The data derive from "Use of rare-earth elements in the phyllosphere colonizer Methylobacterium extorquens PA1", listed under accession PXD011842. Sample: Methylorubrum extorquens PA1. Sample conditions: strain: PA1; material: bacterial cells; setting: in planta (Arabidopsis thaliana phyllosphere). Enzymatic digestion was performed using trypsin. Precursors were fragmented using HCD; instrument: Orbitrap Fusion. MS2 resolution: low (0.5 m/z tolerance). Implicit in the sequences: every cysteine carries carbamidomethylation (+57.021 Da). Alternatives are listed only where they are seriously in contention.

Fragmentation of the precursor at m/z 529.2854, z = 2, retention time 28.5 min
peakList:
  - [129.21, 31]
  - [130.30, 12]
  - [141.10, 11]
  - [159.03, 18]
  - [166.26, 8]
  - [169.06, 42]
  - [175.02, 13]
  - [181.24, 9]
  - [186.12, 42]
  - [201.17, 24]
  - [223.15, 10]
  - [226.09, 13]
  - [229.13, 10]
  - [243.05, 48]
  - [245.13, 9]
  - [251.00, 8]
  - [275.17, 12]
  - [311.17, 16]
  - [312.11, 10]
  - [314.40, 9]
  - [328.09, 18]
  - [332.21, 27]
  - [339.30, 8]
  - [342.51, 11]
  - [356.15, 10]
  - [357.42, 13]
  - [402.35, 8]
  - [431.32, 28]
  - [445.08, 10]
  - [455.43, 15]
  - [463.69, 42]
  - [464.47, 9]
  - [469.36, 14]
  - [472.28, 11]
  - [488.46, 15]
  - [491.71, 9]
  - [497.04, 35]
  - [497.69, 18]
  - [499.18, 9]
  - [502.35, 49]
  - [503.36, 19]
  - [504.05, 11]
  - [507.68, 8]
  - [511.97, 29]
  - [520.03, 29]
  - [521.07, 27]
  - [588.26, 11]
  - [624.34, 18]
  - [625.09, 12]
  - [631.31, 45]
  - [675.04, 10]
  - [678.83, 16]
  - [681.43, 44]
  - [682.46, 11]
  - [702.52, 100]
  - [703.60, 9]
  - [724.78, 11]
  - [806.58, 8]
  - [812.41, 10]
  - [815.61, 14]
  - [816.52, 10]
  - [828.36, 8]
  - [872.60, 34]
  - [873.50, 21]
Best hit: GQGLAEAVGGAK
Estimated confidence: 99%
Elemental formula: C44H76N14O16 | Monoisotopic mass: 1056.5564 Da | Intensity explained: 47% | Bond coverage: 8 of 11 | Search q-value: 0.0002 | Protein match: hydroxymethylpyrimidine kinase (Mchl_4934, B7KSN1) | Neutral mass: 1056.556 Da | Order taken from the database: G1-Q2, G10-K12
Fragment matches:
m/z 129.21: y1-H2O
m/z 169.06: b2-NH3
m/z 186.12: b2
m/z 201.17: y2-NH3
m/z 226.09: b3-NH3
m/z 243.05: b3
m/z 275.17: y3
m/z 332.21: y4
m/z 339.30: b4-NH3
m/z 356.15: b4
m/z 431.32: y5
m/z 502.35: y6
m/z 503.36: y6 13C
m/z 631.31: y7
m/z 702.52: y8
m/z 703.60: y8 13C
m/z 815.61: y9
m/z 872.60: y10
m/z 873.50: y10 13C